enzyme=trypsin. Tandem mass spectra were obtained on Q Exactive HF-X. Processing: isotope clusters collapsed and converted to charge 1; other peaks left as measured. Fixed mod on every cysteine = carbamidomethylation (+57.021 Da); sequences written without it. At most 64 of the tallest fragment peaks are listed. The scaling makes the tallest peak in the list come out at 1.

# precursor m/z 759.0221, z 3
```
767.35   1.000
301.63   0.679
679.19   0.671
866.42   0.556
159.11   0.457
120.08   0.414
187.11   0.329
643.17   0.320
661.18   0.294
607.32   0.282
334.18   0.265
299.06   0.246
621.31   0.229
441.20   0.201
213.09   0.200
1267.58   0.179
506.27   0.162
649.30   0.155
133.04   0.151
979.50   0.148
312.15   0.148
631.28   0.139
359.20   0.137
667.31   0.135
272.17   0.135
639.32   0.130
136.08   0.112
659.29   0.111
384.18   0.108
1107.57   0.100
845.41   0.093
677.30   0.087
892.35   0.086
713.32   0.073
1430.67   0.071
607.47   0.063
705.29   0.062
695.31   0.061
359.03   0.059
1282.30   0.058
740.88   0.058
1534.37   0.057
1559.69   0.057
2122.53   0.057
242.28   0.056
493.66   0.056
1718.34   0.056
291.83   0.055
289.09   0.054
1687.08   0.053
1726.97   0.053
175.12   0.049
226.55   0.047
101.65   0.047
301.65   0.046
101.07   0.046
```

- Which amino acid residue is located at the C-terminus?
  Arginine, symbol R.

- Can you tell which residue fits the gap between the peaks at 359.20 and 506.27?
  Difference 147.07, in line with phenylalanine (F) (residue mass 147.07).

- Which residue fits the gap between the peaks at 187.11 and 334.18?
  gap=147.07; residue=phenylalanine (F); residue mass=147.07

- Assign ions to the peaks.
  175.12,y1 +R
272.17,y2 +P
359.20,y3 +S
506.27,y4 +F
607.32,y5 +T
767.35,y6 +C
384.18,y6++
866.42,y7 +V
979.50,y8 +L
1267.58,y10 +CQ
1430.67,y11 +Y
1559.69,y12 +E
187.11,b2 +SV
334.18,b3 +F
845.41,b8
159.11,a2
213.09,internal-PD
289.09,internal-CQ
312.15,internal-PDV
441.20,internal-PDVE
101.07,imm. Q
120.08,imm. F
133.04,imm. C(cam)
136.08,imm. Y

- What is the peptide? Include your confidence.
  SVFAPDVEYCQLVCTFSPR
P(correct): 99%

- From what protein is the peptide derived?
  Plasma kallikrein B1 isoform X1 (klkb1.L, A0A8J1M5A3), residues 38 to 56.